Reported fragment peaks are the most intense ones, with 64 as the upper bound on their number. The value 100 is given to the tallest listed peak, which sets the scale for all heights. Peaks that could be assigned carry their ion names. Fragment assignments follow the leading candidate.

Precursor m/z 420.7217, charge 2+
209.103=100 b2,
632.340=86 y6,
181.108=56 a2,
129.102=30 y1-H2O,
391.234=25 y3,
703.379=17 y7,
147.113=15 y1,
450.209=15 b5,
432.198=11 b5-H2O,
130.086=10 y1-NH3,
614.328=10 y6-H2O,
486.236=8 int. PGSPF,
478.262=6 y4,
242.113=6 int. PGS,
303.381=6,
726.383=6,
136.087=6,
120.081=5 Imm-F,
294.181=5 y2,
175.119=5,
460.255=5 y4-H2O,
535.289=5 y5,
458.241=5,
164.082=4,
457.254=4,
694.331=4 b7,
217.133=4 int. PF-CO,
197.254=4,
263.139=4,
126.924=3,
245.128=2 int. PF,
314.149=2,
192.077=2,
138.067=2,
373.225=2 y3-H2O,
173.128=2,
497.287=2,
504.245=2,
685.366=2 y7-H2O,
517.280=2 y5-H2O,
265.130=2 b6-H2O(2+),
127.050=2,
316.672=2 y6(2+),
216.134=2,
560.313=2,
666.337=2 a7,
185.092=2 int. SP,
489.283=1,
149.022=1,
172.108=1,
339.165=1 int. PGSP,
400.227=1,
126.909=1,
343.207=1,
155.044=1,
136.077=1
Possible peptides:
1) HAPGSPFK, firm
Modified residues: none; Elemental formula: C39H57N11O10; Monoisotopic mass: 839.4290 Da; Cleavages seen: 7 of 7; Source protein: Filamin-A (Flna, A0A2B4S6V6); Protein positions: 981-988; Protein's organism: Stylophora pistillata; Precursor neutral mass: 839.429 Da

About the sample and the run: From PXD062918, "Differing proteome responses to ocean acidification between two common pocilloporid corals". The sample was sourced from Stylophora pistillata. The study asks how two pocilloporid corals, Stylophora pistillata and Pocillopora damicornis, adjust their proteomes to ocean acidification. Colonies were kept for about two months in seawater at control (~480 ppm), moderate (~940 ppm) or high (~2800 ppm) pCO2, and whole-body tissue was analysed by label-free quantitative proteomics with three or more replicates per species and treatment. Conditions of this sample: material: whole body tissue; treatment: seawater pCO2 ~940 ppm; time: 62 days; medium: seawater at 28 C; method: Q Exactive HF, label-free. enzyme=trypsin. Fragmentation used: HCD.